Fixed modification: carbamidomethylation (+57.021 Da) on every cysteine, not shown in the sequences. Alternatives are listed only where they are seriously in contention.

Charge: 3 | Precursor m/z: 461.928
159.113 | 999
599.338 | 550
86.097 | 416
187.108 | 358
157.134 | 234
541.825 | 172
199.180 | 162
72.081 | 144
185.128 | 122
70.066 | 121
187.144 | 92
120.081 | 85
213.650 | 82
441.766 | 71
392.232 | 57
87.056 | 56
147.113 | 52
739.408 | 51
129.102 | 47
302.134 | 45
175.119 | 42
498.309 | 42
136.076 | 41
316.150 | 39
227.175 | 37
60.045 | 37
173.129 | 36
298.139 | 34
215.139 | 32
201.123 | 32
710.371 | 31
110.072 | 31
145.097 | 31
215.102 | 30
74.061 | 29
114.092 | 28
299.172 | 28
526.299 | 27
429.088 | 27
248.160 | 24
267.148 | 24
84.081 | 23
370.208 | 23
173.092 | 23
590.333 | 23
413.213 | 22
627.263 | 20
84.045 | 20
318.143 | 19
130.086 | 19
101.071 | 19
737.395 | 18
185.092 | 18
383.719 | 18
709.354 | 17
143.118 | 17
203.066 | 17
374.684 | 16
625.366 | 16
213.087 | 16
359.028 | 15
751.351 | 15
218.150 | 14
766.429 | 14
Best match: SVDSLVPIGRGQR, 0.99
Molecular formula: C58H102N20O19 | Monoisotopic mass: 1382.7630 Da | Intensity explained: 66% | Bond coverage: 6 of 12 | Protein match: ATP synthase subunit alpha (CNAG_05750, J9VP88) | Location: 183-195 | Precursor neutral mass: 1382.762 Da | Stretches of unproven order: S1-V2, P7-Q12
Fragment matches: {"a1": 60.045, "imm P": 70.066, "imm V": 72.081, "imm Q-NH3": 84.045, "imm L/I": 86.097, "imm Q": 101.071, "a2": 159.113, "int. SL-CO": 173.129, "y1": 175.119, "b2": 187.108, "int. SL": 201.123, "int. DS": 203.066, "int. VD": 215.102, "int. DSL-H2O": 298.139, "b3": 302.134, "int. DSL": 316.150, "y7-NH3^2": 383.719, "y7^2": 392.232, "y8^2": 441.766, "y9^2": 498.309, "y10^2": 541.825, "y11-H2O^2": 590.333, "y11^2": 599.338, "y7-NH3": 766.429}

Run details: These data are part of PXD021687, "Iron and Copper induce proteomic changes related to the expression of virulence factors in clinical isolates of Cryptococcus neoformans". Sample source (organism): Cryptococcus neoformans VNI. Sample details: strain: clinical isolate 2807 (VNI); material: cytoplasmic protein extract of yeast cells; medium: minimal medium. Enzyme: trypsin. Instrument: Q Exactive HF.